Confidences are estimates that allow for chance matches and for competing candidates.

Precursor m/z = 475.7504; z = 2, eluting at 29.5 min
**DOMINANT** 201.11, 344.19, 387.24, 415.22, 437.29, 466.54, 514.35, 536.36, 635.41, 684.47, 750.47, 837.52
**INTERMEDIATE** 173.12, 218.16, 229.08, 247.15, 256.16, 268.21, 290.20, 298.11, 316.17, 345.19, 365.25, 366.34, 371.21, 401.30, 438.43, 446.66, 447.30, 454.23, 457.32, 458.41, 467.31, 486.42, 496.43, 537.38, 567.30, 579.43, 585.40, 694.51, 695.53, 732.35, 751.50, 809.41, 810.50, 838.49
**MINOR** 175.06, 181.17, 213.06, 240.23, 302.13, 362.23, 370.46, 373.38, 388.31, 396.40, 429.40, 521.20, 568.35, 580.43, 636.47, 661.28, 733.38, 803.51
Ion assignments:
* 175.06 = y1 +R
* 290.20 = y2 +D
* 437.29 = y3 +F
* 536.36 = y4 +V
* 635.41 = y5 +V
* 750.47 = y6 +D
* 837.52 = y7 +S
* 201.11 = b2 +IS
* 316.17 = b3 +D
* 415.22 = b4 +V
* 514.35 = b5 +V
* 732.35 = y6-H2O
* 298.11 = b3-H2O
* 496.43 = b5-H2O
* 173.12 = a2
* 387.24 = a4
* 466.54 = prec-H2O(2+)
* 438.43 = y3 M+1
* 537.38 = y4 M+1
* 636.47 = y5 M+1
* 751.50 = y6 M+1
* 838.49 = y7 M+1
Call: ISDVVFDR (prob. 99%)
Monoisotopic mass: 949.4869 Da
Organism: Bacillus subtilis
Observed mass: 949.486 Da
Residues whose order the peaks leave open: none

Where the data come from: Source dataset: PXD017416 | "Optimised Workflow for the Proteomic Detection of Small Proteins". Sampled organism(s): Bacillus subtilis subsp. subtilis str. 168. Experimental condition: strain: 168 trp+; material: cells (intracellular proteins); extract: Arg-C digest; method: LTQ Orbitrap Elite, CID. These are CID spectra. Fragments were measured at unit resolution, so match them within 0.5 m/z.